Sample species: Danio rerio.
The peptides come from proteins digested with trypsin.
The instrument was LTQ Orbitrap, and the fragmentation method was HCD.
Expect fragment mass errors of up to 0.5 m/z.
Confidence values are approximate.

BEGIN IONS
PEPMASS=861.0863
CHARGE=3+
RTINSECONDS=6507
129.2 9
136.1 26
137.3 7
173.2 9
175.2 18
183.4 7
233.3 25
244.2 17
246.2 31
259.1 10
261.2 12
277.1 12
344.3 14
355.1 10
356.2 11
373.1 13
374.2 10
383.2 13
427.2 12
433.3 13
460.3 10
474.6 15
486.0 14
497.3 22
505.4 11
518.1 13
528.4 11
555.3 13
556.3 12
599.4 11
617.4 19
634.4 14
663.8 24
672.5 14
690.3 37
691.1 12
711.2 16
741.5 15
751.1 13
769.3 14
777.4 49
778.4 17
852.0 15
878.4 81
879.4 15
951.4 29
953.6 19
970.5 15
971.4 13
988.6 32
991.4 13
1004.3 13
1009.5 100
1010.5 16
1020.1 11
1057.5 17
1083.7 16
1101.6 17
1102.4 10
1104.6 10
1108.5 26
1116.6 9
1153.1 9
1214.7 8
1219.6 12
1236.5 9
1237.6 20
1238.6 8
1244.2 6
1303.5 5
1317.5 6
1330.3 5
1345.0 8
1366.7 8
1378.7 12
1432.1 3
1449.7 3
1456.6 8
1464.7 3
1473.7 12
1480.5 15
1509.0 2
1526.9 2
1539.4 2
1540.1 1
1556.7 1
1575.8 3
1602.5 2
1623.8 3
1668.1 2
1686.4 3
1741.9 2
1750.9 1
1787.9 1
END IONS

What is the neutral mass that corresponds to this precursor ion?
2580.237 Da, obtained as 3 × (m/z − 1.00728).

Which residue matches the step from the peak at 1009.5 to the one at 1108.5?
The residue mass of valine (V) is 99.1, which matches the gap of 99.0.

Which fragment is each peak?
175.2: y1, 246.2: y2, 690.3: y6, 777.4: y7, 878.4: y8, 1009.5: y9, 505.4: y9++, 1108.5: y10, 1237.6: y11, 1366.7: y12, 1480.5: y13, 261.2: b2, 433.3: b4, 617.4: b6, 988.6: b10, 1473.7: b14, 991.4: y9-H2O, 1219.6: y11-H2O, 1575.8: y14-H2O, 528.4: b5-H2O, 970.5: b10-H2O, 1083.7: b11-H2O, 663.8: b13-H2O++, 233.3: a2, 344.3: b3-H2O or y3-NH3, 599.4: b6-H2O or b12-H2O++, 1101.6: b11 or y21-H2O++, 691.1: y6 isotope, 778.4: y7 isotope, 879.4: y8 isotope, 1010.5: y9 isotope, 1238.6: y11 isotope

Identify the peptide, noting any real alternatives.
FLTALAQDGAINEEVMTSSELDAR
Match confidence: secure
Not ruled out: none close

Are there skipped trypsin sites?
No site was missed.